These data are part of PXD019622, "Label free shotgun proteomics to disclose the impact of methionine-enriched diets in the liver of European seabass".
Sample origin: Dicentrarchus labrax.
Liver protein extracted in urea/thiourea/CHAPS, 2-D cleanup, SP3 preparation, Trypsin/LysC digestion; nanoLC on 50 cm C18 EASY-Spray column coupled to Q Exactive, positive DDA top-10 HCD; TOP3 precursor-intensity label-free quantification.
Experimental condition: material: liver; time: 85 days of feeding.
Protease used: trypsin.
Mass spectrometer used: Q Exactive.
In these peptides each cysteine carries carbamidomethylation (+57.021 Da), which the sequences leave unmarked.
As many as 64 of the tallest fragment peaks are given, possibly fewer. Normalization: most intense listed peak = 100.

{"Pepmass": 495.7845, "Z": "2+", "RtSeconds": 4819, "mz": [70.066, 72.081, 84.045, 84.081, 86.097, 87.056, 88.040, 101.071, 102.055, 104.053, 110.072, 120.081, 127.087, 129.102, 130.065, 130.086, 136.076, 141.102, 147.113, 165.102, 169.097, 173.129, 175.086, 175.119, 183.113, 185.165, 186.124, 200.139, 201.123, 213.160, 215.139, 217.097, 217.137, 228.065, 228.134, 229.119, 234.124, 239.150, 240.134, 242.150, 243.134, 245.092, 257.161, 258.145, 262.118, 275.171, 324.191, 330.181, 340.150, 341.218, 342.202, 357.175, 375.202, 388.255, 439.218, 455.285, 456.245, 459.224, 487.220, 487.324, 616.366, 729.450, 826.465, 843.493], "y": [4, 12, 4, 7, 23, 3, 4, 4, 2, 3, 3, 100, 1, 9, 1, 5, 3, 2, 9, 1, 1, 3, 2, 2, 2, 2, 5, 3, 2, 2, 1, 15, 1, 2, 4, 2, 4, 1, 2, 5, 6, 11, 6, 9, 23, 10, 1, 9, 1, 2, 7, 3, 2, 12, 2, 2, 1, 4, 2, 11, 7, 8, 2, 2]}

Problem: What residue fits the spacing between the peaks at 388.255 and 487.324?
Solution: With a residue mass of 99.068, valine (V) matches the gap of 99.069.

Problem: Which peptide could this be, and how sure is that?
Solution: FNLEVLQK [0.99]

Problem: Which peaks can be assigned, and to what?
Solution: 147.113 [y1], 275.171 [y2], 388.255 [y3], 487.324 [y4], 616.366 [y5], 729.450 [y6], 843.493 [y7], 262.118 [b2], 375.202 [b3], 129.102 [y1-H2O], 130.086 [y1-NH3], 257.161 [y2-H2O], 258.145 [y2-NH3], 826.465 [y7-NH3], 245.092 [b2-NH3], 487.220 [b4-NH3], 234.124 [a2], 185.165 [internal-VL-CO], 200.139 [internal-NL-CO], 201.123 [internal-EV-CO], 213.160 [internal-VL], 215.139 [internal-LE-CO], 228.134 [internal-NL], 229.119 [internal-EV], 242.150 [internal-LQ], 243.134 [internal-LE], 324.191 [internal-LEV-H2O], 341.218 [internal-VLQ], 342.202 [internal-LEV], 357.175 [internal-NLE], 455.285 [internal-LEVL], 456.245 [internal-NLEV], 72.081 [imm(V)], 84.045 [imm(E-H2O)], 84.081 [imm(K-NH3)], 86.097 [imm(L/I)], 87.056 [imm(N)], 101.071 [imm(Q)], 102.055 [imm(E)], 120.081 [imm(F)]

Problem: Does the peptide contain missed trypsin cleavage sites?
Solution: No, none.

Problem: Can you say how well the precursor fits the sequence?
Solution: The deviation from the calculated m/z of 495.7846 is -0.1 ppm.

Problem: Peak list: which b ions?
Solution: b2 and b3.